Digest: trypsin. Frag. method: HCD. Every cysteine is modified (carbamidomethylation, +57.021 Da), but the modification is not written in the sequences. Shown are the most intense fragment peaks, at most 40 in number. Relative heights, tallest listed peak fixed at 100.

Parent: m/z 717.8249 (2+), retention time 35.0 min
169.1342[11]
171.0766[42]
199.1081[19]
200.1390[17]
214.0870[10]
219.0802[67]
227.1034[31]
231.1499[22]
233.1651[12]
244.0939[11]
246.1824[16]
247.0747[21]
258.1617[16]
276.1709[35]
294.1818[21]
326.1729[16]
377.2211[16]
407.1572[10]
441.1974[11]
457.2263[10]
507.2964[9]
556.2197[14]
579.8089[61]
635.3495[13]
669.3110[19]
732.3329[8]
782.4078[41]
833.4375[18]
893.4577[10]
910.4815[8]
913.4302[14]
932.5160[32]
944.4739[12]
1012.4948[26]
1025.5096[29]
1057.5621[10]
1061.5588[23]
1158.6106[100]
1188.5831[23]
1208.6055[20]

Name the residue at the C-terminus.
Lysine, symbol K.

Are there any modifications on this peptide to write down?
Modifications to report: none.

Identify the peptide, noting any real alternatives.
DMYDQFQNVFK
How sure: 0.99

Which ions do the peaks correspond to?
219.0802 a2+
247.0747 b2+
294.1818 y2+
407.1572 internal YDQ
507.2964 y4+
635.3495 y5+
782.4078 y6+
893.4577 y7-NH3+
910.4815 y7+
1025.5096 y8+
1188.5831 y9+
Looks chimeric with: KFPEVDDLIMVK (2+), giving y2+ 246.1824, b2+ 276.1709, y3+ 377.2211, y8+ 932.5160, b8+ 944.4739, b9+ 1057.5621, y9+ 1061.5588, y10+ 1158.6106